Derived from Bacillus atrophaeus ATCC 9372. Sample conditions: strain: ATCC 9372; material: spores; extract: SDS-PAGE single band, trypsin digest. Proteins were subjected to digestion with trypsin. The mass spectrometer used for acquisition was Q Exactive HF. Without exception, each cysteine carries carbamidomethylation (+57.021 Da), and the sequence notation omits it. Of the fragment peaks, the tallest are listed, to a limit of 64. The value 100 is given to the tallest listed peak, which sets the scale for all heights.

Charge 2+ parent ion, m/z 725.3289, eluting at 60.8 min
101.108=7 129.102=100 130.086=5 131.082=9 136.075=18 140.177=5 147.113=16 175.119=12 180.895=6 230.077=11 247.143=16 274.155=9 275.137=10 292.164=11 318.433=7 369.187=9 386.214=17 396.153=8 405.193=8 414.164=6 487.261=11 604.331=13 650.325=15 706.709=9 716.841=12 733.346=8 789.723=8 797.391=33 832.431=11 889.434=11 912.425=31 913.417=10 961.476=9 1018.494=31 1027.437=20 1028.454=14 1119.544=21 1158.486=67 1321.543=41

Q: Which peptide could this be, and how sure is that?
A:
1) KYMDDFYTPNR: 99%

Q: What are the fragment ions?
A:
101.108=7 [a1] 129.102=100 [unassigned] 130.086=5 [unassigned] 131.082=9 [unassigned] 136.075=18 [Imm-Y] 140.177=5 [unassigned] 147.113=16 [unassigned] 175.119=12 [y1] 180.895=6 [unassigned] 230.077=11 [unassigned] 247.143=16 [unassigned] 274.155=9 [b2-H2O] 275.137=10 [b2-NH3] 292.164=11 [b2] 318.433=7 [unassigned] 369.187=9 [y3-NH3] 386.214=17 [y3] 396.153=8 [unassigned] 405.193=8 [b3-H2O] 414.164=6 [unassigned] 487.261=11 [y4] 604.331=13 [unassigned] 650.325=15 [y5] 706.709=9 [unassigned] 716.841=12 [unassigned] 733.346=8 [unassigned] 789.723=8 [unassigned] 797.391=33 [y6] 832.431=11 [unassigned] 889.434=11 [unassigned] 912.425=31 [y7] 913.417=10 [unassigned] 961.476=9 [unassigned] 1018.494=31 [unassigned] 1027.437=20 [y8] 1028.454=14 [unassigned] 1119.544=21 [unassigned] 1158.486=67 [y9] 1321.543=41 [y10]
Likely co-fragmented peptide: GDGTTGEDITENLK, charge 2, m/z 725.34; its peaks: y1 147.113, b3 230.077, y5 604.331, y8 961.476, y10 1119.544